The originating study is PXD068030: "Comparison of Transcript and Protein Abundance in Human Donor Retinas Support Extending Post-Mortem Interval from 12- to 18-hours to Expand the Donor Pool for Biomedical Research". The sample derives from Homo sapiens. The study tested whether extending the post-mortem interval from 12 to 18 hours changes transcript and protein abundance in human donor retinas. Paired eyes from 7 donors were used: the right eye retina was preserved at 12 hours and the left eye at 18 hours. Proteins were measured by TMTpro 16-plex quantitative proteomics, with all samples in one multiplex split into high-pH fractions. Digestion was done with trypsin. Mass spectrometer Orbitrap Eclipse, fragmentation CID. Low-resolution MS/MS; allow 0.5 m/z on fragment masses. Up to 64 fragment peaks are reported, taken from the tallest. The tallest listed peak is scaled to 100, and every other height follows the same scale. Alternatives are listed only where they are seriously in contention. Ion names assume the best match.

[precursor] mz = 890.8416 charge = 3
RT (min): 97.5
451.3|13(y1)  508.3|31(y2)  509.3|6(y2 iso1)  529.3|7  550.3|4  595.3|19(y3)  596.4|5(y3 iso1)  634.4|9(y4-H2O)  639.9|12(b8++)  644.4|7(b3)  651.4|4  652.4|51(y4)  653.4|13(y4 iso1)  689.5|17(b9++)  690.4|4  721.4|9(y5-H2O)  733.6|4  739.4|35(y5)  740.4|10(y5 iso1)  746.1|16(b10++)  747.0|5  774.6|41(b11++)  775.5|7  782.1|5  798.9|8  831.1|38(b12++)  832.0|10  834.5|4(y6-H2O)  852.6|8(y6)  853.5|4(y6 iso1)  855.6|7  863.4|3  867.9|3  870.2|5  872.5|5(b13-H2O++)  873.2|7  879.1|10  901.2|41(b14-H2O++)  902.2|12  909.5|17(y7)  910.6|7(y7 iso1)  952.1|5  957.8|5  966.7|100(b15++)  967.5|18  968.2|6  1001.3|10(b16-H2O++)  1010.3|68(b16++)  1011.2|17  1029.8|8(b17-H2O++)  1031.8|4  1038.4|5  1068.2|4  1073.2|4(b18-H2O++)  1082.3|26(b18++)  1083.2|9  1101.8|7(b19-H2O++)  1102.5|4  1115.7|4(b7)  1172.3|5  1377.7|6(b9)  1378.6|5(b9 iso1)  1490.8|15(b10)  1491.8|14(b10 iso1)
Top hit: (tmtpro)-PELPTC(cam)LYVIGLTGISGSGK(tmtpro)
ID confidence: 0.99
Not ruled out: none found
Elemental formula: C108[13C]14H202N24[15N]4O35S
Calculated mass: 2669.4959 Da
Precursor mass error: +2.6 ppm
Protein match: Bifunctional coenzyme A synthase (COASY, Q13057)
Position in protein: 352-371
Observed mass: 2669.503 Da
Order not fixed by the main ion series: P1-L3, P4-L7